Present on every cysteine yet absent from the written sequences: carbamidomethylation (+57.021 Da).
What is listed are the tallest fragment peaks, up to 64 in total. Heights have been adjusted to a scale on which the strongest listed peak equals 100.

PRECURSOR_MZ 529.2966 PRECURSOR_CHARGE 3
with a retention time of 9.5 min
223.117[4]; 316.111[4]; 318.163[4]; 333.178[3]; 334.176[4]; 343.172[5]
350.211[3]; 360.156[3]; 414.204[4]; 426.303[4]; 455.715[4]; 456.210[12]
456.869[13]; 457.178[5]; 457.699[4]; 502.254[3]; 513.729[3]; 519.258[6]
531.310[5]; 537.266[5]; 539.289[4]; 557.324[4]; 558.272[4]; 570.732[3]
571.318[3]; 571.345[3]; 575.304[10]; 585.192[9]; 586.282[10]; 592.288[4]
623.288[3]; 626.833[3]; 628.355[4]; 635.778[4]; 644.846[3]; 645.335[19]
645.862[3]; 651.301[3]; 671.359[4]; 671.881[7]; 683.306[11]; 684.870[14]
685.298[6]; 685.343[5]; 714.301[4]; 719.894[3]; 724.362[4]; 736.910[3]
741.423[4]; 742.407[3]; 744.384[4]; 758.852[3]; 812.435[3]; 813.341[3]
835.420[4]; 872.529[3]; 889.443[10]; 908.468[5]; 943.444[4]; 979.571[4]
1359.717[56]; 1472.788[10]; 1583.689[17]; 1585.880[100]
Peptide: IIAKGEEAKAELDAK (0.99)
Mods: none
Chemical formula: C69H120N18O24
Monoisotopic mass: 1584.8723 Da
Error: -2.7 ppm
Bonds covered: 9 of 14
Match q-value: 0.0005
Interpreted peaks: y_3 333.18, b_4 426.30, y_5-NH3 558.27, y_5 575.30, y_12++ 644.85, y_13-H2O++ 671.36, b_13++ 684.87, y_14++ 736.91, b_7 741.42, b_8 812.44, y_13 1359.72, y_14 1472.79, precursor 1585.88

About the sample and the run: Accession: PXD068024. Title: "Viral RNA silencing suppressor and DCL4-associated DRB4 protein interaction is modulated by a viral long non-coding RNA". The sample derives from Nicotiana benthamiana. Agroinfiltrated leaves; biotin 200 µM for 6 h; RIPA lysis, desalting, streptavidin bead enrichment, on-bead trypsin digestion; nanoElute 2 with timsTOF Pro 2, DDA. Anti-Flag immunoprecipitation runs on Q Exactive Plus. The protein sample was treated with trypsin for digestion.